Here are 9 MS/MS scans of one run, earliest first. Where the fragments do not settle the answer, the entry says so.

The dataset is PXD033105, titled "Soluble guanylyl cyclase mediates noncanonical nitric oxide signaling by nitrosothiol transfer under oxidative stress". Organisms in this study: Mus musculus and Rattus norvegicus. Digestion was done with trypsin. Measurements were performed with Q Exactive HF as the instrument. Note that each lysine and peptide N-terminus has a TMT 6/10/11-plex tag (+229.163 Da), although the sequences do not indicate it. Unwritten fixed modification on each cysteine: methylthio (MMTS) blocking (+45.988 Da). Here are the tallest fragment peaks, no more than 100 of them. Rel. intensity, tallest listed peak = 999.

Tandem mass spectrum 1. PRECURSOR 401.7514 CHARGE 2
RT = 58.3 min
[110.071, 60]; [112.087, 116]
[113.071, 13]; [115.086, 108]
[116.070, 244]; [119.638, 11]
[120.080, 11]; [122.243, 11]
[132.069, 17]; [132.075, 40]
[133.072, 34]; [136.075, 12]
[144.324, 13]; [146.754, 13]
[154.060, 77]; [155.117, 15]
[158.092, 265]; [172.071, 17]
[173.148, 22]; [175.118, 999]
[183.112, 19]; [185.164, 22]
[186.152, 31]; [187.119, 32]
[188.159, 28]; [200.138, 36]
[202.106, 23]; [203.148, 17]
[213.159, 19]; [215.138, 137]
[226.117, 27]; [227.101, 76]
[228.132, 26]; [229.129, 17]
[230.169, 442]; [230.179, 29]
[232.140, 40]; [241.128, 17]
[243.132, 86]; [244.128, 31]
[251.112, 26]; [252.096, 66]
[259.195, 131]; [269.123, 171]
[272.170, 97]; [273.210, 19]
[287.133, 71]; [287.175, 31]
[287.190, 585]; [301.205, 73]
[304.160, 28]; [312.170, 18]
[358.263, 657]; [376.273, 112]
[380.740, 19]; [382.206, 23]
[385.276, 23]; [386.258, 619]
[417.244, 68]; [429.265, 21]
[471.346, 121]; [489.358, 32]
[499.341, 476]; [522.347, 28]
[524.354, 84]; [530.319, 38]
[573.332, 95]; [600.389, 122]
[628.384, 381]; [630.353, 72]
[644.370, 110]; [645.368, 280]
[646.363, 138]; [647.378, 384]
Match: no reliable match

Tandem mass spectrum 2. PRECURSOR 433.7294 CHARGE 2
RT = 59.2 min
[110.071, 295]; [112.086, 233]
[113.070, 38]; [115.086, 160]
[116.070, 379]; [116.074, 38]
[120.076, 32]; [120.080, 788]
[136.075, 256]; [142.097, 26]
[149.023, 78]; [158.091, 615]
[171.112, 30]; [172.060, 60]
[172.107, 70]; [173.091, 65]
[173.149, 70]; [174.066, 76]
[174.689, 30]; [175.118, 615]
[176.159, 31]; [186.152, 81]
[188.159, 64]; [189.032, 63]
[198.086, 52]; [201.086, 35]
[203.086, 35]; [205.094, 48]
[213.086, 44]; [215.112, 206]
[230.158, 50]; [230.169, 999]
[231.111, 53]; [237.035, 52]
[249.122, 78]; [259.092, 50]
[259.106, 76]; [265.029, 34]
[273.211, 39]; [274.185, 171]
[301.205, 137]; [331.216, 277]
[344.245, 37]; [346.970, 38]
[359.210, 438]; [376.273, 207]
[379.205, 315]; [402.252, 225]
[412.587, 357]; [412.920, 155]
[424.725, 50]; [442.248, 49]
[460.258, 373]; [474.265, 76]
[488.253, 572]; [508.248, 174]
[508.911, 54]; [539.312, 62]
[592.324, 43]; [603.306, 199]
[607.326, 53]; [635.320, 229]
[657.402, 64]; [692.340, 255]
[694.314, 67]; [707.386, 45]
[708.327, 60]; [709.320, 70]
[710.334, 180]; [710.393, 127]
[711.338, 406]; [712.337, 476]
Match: no confident match

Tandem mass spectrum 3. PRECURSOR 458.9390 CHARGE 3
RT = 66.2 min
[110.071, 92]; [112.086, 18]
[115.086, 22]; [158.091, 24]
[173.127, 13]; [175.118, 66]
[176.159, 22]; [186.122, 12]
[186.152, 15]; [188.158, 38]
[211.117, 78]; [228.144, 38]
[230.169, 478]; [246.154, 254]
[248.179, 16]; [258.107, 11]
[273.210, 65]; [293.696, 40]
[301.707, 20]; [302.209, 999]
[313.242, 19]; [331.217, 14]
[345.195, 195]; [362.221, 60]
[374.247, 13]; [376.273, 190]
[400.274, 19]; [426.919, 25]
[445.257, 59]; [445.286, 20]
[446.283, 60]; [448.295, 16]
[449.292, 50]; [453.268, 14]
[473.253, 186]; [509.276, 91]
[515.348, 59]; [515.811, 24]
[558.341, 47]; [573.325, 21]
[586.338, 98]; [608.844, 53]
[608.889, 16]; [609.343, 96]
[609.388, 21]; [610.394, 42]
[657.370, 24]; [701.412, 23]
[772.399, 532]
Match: DQLADARK
Confidence in the match: 0.85
Theoretical neutral mass: 1373.8033 Da; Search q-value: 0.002; Taxon: Rattus norvegicus; Stretches of unproven order: A6-R7
Peak annotations: 376.273 [y1], 302.209 [y3 2+], 515.811 [y7 2+], 345.195 [b1], 473.253 [b2], 586.338 [b3], 657.370 [b4], 772.399 [b5], 515.348 [y2-NH3], 293.696 [y3-NH3 2+], 701.412 [y4-NH3], 445.257 [a2], 558.341 [a3], 453.268 [precursor-NH3 3+], 228.144 [AR internal], 258.107 [ADA internal], 112.086 [imm R-NH3], 230.169 [intact tag]

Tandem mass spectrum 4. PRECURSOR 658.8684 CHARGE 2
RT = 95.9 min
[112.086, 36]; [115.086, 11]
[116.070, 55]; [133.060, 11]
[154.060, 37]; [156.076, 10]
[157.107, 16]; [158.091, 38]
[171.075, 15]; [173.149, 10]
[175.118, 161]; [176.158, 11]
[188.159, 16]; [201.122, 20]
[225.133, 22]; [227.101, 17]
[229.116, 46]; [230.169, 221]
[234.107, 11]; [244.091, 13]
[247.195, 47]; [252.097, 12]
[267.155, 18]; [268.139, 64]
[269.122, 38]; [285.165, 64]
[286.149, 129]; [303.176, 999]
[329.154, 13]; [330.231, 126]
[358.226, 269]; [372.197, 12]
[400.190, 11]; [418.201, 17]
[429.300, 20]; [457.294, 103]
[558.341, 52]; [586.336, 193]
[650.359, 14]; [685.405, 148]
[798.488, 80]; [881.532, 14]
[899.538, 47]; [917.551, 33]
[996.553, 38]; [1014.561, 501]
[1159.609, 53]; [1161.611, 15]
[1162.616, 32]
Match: QSRARADQR
Confidence in the match: 0.55
Peak annotations: 175.118 [y1], 303.176 [y2], 418.201 [y3], 358.226 [b1], 899.538 [b6], 1014.561 [b7], 157.107 [y1-H2O], 158.091 [y1-NH3], 285.165 [y2-H2O], 286.149 [y2-NH3], 400.190 [y3-H2O], 996.553 [b7-H2O], 330.231 [a1], 650.359 [precursor-NH3 2+], 244.091 [DQ internal], 112.086 [imm R-NH3], 230.169 [intact tag]

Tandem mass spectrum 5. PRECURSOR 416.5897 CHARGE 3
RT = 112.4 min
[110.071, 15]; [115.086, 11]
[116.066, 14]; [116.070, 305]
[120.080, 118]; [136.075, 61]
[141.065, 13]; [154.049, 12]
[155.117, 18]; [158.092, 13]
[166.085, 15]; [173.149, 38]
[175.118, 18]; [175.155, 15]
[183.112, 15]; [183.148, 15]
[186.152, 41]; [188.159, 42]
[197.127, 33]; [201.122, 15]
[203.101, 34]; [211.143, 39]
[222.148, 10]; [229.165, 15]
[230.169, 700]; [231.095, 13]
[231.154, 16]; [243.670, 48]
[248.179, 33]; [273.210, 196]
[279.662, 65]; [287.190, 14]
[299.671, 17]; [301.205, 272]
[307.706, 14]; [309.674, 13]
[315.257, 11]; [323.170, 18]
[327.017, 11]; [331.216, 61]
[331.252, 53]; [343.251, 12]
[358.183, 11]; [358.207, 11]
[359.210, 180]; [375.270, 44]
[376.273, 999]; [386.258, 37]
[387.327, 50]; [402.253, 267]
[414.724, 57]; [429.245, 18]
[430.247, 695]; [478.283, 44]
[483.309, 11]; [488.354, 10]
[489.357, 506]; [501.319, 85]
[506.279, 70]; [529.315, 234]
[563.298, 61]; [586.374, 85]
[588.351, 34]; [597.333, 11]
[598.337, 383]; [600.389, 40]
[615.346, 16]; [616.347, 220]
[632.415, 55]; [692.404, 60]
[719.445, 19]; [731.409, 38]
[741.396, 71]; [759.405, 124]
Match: AEVETLK
Confidence in the match: 0.45
Also possible: ATVEELK (0.10)
The fragments do not clearly separate these candidates.
Peak annotations, taking the likeliest candidate: 376.273 [y1], 489.357 [y2], 719.445 [y4], 301.205 [b1], 430.247 [b2], 529.315 [b3], 759.405 [b5], 287.190 [y3-NH3 2+], 741.396 [b5-H2O], 273.210 [a1], 402.253 [a2], 501.319 [a3], 731.409 [a5], 203.101 [ET-CO internal], 231.095 [ET internal], 230.169 [intact tag]

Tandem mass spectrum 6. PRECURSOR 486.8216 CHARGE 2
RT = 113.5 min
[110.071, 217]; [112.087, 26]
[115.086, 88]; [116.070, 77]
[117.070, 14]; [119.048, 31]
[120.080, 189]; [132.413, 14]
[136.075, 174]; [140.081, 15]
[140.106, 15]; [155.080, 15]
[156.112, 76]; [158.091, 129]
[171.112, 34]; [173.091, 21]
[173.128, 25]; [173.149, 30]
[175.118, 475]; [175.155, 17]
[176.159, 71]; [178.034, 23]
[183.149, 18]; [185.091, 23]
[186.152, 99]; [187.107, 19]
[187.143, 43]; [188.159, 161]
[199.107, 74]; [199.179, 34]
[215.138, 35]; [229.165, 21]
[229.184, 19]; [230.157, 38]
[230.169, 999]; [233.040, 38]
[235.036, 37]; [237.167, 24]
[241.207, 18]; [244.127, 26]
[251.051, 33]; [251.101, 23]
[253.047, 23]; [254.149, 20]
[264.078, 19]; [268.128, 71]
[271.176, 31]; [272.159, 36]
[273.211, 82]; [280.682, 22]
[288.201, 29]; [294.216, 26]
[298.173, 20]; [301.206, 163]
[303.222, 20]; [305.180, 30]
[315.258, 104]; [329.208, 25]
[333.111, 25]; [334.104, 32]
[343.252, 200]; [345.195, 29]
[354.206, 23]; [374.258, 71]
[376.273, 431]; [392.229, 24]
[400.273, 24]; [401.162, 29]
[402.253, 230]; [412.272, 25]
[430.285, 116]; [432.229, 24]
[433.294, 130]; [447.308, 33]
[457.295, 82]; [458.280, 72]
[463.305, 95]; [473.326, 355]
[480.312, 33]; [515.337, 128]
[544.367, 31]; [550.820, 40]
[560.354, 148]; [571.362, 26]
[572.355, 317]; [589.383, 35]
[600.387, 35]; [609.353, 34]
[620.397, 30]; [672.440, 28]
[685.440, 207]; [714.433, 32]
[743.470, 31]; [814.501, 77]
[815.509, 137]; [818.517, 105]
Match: ATIGLIR
Confidence in the match: 0.55
Peak annotations: 175.118 [y1], 288.201 [y2], 672.440 [y6], 301.206 [b1], 402.253 [b2], 515.337 [b3], 572.355 [b4], 685.440 [b5], 158.091 [y1-NH3], 271.176 [y2-NH3], 273.211 [a1], 374.258 [a2], 254.149 [TIG-H2O internal], 272.159 [TIG internal], 112.087 [imm R-NH3], 230.169 [intact tag]

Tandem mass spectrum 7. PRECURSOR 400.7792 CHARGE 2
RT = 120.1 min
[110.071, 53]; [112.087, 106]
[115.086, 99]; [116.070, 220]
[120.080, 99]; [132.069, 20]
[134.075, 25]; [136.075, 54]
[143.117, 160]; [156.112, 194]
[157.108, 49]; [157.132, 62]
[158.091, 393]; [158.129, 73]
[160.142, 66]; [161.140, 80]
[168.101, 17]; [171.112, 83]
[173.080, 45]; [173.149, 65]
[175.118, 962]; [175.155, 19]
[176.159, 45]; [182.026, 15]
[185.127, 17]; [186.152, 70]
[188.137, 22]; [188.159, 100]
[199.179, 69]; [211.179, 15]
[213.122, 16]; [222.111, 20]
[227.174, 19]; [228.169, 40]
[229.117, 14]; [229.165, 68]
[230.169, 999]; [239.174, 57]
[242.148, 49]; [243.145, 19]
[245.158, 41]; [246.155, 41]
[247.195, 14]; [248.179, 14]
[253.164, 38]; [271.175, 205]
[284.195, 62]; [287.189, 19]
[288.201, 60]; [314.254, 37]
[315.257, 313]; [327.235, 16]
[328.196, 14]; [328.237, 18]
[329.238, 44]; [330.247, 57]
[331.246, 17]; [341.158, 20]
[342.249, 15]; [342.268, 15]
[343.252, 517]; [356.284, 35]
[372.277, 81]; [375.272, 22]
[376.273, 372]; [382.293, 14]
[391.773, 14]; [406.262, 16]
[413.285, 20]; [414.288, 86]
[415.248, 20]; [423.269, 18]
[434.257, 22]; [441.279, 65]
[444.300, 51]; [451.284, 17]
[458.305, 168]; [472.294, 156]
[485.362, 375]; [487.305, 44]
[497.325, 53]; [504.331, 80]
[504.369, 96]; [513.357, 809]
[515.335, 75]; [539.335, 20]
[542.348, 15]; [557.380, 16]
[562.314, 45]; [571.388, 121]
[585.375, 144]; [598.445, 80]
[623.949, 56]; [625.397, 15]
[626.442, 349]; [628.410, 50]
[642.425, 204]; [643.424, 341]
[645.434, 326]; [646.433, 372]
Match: unknown

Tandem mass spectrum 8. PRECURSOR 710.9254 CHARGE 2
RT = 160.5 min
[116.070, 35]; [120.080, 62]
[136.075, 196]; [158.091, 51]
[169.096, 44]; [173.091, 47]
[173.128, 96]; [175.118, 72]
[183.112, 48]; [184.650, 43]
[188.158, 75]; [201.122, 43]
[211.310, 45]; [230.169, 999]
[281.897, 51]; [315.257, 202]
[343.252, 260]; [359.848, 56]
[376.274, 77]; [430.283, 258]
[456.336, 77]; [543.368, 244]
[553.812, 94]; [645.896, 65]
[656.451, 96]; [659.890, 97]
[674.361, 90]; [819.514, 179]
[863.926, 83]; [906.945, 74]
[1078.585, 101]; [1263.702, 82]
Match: not identified

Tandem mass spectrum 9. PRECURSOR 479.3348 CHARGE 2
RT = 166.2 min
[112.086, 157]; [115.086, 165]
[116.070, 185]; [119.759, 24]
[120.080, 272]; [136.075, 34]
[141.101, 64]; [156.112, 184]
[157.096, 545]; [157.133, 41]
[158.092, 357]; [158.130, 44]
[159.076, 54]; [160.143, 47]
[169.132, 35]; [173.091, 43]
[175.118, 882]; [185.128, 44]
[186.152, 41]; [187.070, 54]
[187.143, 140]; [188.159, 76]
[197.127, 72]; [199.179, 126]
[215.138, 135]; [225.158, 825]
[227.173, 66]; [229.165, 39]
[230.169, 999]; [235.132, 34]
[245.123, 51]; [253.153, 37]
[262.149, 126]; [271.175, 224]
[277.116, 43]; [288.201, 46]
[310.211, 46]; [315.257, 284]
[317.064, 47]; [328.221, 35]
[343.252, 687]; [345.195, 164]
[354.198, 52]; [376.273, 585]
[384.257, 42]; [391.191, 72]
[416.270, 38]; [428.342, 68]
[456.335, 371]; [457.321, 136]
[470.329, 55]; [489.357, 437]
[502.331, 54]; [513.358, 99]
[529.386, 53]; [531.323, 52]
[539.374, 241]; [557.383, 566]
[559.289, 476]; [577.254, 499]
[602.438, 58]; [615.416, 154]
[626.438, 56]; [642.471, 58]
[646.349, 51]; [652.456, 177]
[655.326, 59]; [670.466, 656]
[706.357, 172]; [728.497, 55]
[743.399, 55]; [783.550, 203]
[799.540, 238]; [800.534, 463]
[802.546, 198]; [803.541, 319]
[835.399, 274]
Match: unknown